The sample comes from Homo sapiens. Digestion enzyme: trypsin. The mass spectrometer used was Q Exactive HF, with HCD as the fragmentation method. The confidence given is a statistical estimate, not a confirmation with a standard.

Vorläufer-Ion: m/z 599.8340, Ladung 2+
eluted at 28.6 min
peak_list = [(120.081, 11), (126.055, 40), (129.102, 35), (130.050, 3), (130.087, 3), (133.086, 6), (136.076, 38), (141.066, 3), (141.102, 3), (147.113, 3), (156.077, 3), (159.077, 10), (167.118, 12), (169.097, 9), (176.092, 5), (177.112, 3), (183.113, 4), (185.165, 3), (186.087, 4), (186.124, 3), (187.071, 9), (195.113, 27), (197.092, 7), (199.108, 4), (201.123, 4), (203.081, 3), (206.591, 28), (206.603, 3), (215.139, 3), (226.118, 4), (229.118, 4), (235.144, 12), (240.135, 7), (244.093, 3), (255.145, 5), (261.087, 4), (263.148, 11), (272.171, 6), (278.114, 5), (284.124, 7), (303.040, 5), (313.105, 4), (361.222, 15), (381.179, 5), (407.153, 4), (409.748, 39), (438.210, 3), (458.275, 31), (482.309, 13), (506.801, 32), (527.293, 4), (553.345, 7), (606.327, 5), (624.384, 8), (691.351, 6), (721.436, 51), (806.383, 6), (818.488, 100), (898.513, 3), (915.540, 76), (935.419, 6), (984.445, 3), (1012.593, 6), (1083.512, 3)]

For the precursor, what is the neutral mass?
It is 1197.653 Da, since (m/z − 1.00728) × 2 gives that value.

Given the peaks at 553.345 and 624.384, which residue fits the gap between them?
The two peaks differ by 71.039; this matches alanine (A), residue mass 71.037.

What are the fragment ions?
- y_2 +PR, 272.171
- y_4 +PL, 482.309
- y_5 +A, 553.345
- y_6 +A, 624.384
- y_7 +P, 721.436
- y_7 2+, 361.222
- y_8 +P, 818.488
- y_8 2+, 409.748
- y_9 +P, 915.540
- y_9 2+, 458.275
- y_10 +P, 1012.593
- y_10 2+, 506.801
- b_2 +DA, 187.071
- b_3 +P, 284.124
- b_4 +P, 381.179
- y_2-NH3, 255.145
- y_9-NH3, 898.513
- a_2, 159.077
- int(AP-CO), 141.102
- int(PP-CO), 167.118
- int(AP), 169.097
- int(PP), 195.113
- int(PAA), 240.135

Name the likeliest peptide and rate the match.
DAPPPPAAPLPR 99%

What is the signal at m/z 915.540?
m/z 915.540 is assigned as y_9, that is, the last 9 residues (PPPAAPLPR), charge 1+.

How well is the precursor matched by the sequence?
The m/z should be 599.8326 in theory, so the error is +2.4 ppm.

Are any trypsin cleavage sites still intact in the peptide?
Count: 0.

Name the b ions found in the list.
b2, b3 and b4.